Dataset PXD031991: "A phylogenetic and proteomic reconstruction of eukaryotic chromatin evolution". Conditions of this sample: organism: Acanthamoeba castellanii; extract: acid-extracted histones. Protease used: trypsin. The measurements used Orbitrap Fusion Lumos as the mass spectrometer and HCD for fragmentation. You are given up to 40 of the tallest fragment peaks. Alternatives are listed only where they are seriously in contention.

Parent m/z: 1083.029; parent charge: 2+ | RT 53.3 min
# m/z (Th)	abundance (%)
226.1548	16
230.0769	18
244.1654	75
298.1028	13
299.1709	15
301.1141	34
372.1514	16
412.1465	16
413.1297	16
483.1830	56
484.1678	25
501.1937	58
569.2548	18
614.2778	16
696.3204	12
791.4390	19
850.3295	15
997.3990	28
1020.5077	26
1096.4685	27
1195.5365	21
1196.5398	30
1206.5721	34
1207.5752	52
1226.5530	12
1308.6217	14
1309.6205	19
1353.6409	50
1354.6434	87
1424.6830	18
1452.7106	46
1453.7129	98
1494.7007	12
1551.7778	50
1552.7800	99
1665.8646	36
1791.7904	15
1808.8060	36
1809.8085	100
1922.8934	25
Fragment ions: 226.1548 -> y2-H2O, 230.0769 -> int DN, 244.1654 -> y2, 298.1028 -> b3-H2O, 299.1709 -> int NAI, 301.1141 -> int ADN, 372.1514 -> int ADNA, 412.1465 -> b4-H2O, 413.1297 -> b4-NH3, 483.1830 -> b5-H2O, 484.1678 -> b5-NH3, 501.1937 -> b5, 614.2778 -> b6, 696.3204 -> b7-NH3, 791.4390 -> y6, 1020.5077 -> y9, 1206.5721 -> y11, 1353.6409 -> y12, 1452.7106 -> y13, 1551.7778 -> y14, 1791.7904 -> b17-NH3, 1808.8060 -> b17
Assignment: EADNAIVVFGEGGDRYDIPK (90%)
Mods: none; Molecular formula: C95H145N25O33; Cleavages seen: 9 of 19; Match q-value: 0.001; Measured neutral mass: 2164.043 Da